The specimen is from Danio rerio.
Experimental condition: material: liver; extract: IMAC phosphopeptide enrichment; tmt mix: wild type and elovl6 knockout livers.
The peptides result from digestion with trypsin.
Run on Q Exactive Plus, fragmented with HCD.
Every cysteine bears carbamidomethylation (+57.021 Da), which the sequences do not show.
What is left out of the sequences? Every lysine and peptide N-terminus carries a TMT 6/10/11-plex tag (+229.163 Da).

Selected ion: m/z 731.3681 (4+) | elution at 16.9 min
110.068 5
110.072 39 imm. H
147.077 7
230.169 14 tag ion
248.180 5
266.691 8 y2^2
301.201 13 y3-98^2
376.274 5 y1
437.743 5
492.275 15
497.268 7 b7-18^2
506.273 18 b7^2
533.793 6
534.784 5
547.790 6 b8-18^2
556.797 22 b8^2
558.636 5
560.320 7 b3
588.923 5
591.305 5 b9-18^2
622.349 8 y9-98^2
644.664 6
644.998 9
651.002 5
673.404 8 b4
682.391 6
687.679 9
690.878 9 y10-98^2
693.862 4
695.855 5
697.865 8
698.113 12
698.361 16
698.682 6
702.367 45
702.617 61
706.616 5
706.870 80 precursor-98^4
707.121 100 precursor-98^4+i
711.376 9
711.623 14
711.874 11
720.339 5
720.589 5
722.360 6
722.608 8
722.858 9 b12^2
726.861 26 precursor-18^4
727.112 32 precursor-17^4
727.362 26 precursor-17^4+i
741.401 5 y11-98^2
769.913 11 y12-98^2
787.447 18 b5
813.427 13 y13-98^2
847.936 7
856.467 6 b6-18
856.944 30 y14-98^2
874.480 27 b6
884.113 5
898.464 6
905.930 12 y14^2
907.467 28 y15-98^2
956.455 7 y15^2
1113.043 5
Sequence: TQTLNSHTSSGTHSIQAQDS(+79.97)RK
P(correct): 0.95
Elemental formula: C111[13C]8H199N36[15N]2O45P | Mass error: +1.2 ppm | Intensity explained: 64% | Backbone bonds with an ion: 9 of 21 | Protein's organism: Danio rerio | Precursor neutral mass: 2921.443 Da